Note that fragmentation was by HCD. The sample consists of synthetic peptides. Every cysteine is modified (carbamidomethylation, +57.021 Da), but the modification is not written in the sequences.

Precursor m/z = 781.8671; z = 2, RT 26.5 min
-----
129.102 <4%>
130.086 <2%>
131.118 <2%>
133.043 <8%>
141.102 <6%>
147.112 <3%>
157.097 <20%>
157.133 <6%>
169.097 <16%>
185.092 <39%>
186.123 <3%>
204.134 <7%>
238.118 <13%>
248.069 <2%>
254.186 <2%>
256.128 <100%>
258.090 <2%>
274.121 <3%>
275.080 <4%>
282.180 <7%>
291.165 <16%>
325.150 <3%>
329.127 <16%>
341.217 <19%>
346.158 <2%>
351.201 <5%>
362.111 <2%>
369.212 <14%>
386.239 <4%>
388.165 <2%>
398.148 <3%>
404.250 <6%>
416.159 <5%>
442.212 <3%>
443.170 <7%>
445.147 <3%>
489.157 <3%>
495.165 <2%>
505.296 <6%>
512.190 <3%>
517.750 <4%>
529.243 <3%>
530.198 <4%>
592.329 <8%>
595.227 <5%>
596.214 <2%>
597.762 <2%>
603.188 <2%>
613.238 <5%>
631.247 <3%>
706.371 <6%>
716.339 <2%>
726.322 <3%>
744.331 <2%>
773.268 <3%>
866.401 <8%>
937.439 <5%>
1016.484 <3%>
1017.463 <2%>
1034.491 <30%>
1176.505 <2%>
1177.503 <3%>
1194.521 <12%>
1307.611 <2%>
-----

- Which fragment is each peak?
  {"147.112": "y1+ +K", "204.134": "y2+ +G", "291.165": "y3+ +S", "404.250": "y4+ +L", "505.296": "y5+ +T", "592.329": "y6+ +S", "706.371": "y7+ +N", "866.401": "y8+ +C", "937.439": "y9+ +A", "1034.491": "y10+ +P", "517.750": "y10++", "1194.521": "y11+ +C", "597.762": "y11++", "1307.611": "y12+ +I", "185.092": "b2+ +SP", "256.128": "b3+ +A", "369.212": "b4+ +I", "529.243": "b5+ +C", "129.102": "y1-H2O+", "130.086": "y1-NH3+", "186.123": "y2-H2O+", "386.239": "y4-H2O+", "1016.484": "y10-H2O+", "1017.463": "y10-NH3+", "1176.505": "y11-H2O+", "1177.503": "y11-NH3+", "238.118": "b3-H2O+", "351.201": "b4-H2O+", "157.097": "a2+", "341.217": "a4+", "141.102": "int(PA-CO)", "169.097": "int(PA)", "258.090": "int(CP)", "274.121": "int(IC)", "275.080": "int(CN)", "282.180": "int(PAI)", "329.127": "int(CPA)", "362.111": "int(CNS)", "442.212": "int(PAIC)", "443.170": "int(PACN)", "489.157": "int(CPAC)", "530.198": "int(PACNS)", "631.247": "int(PACNST)", "133.043": "Imm-C(cam)"}

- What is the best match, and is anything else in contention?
  SPAICPACNSTLSGK
Reliability: almost certain, 99%